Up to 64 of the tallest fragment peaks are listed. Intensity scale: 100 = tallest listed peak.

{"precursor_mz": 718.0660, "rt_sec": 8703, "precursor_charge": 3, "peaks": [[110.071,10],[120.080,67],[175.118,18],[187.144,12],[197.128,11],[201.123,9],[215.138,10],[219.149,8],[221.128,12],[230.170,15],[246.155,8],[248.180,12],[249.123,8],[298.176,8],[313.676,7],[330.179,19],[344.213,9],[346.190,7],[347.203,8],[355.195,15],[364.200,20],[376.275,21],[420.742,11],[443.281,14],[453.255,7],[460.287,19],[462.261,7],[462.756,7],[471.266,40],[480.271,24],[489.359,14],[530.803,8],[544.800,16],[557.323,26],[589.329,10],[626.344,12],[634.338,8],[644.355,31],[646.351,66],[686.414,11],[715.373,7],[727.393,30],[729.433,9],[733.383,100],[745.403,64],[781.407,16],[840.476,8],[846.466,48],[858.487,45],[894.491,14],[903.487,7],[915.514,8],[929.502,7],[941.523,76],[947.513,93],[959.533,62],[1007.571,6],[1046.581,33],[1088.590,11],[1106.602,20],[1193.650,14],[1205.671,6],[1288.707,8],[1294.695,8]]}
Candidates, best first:
1. (tmt)-NVNSTLTFVTLSGELTAR (prob. 99%)
PTMs: a TMT 6/10/11-plex tag on the N-terminus
Theoretical neutral mass: 2151.1738 Da
Mass error: +1.1 ppm
Cleavages seen: 17 of 17
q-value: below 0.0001
Species: Felis catus
Precursor neutral mass: 2151.176 Da
Order not fixed by the main ion series: none
Peak annotations: immonium F (120.080) | y_1 (175.118) | int TL-CO (187.144) | int TL-H2O (197.128) | int VT (201.123) | int TL (215.138) | int TF-CO (221.128) | intact tag (230.170) | y_2 (246.155) | int TF (249.123) | y_3-NH3 (330.179) | b_1 (344.213) | y_3 (347.203) | b_2 (443.281) | y_4 (460.287) | b_3 (557.323) | y_5 (589.329) | b_4-H2O (626.344) | b_4 (644.355) | y_6 (646.351) | y_7-H2O (715.373) | b_5-H2O (727.393) | y_7 (733.383) | b_5 (745.403) | b_6-H2O (840.476) | y_8 (846.466) | b_6 (858.487) | y_9-H2O (929.502) | b_7-H2O (941.523) | y_9 (947.513) | b_7 (959.533) | y_10 (1046.581) | b_8-H2O (1088.590) | b_8 (1106.602) | y_11 (1193.650) | b_9 (1205.671) | b_10-H2O (1288.707) | y_12 (1294.695)

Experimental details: Sample organism: Felis catus. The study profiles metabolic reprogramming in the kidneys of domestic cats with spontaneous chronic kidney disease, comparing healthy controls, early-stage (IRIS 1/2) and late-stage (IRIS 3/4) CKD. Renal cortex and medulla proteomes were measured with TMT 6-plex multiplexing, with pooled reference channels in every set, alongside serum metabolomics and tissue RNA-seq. Experimental condition: material: kidney cortex. The protease here was trypsin. Analysis was carried out on Orbitrap Fusion Lumos.